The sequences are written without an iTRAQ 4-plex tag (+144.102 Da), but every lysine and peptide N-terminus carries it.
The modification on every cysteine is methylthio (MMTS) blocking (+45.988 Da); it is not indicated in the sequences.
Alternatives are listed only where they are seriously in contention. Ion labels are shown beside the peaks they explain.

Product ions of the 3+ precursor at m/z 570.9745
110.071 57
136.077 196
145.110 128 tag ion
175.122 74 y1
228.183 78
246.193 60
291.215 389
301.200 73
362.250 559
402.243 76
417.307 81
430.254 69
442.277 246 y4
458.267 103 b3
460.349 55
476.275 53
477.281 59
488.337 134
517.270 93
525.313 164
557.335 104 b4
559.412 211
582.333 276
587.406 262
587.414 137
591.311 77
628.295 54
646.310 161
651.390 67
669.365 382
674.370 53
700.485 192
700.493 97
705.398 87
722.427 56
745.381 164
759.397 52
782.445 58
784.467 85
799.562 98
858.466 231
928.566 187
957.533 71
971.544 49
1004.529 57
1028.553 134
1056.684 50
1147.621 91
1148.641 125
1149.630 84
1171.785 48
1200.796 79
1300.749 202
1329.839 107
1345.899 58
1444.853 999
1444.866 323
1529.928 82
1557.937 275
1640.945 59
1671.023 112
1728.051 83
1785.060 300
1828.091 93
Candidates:
  IAEVIQENLDPAVR	0.90
Modifications: only the fixed ones
Molecular formula: C72[13C]3H127N20[15N]O24
Precursor error: -24.4 ppm
Backbone bonds with an ion: 4 of 13
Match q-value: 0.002
Protein match: Phosphate acyltransferase (plsX, A0A2W1JZQ8)
Protein's organism: Acidithiobacillus ferrooxidans
Precursor neutral mass: 1709.902 Da
Order not shown by the fragments: I1-E3, I5-D10, P11-V13

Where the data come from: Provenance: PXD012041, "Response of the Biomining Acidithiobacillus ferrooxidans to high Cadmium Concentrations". organism=Acidithiobacillus ferrooxidans ATCC 53993. Conditions of this sample: strain: ATCC 53993; material: cells; itraq mix: control (114), adapted to 100 mM CdSO4 (115), 60 min shock in 75 mM CdSO4 (116). The digest was prepared with trypsin. Mass spectrometer: TripleTOF 5600.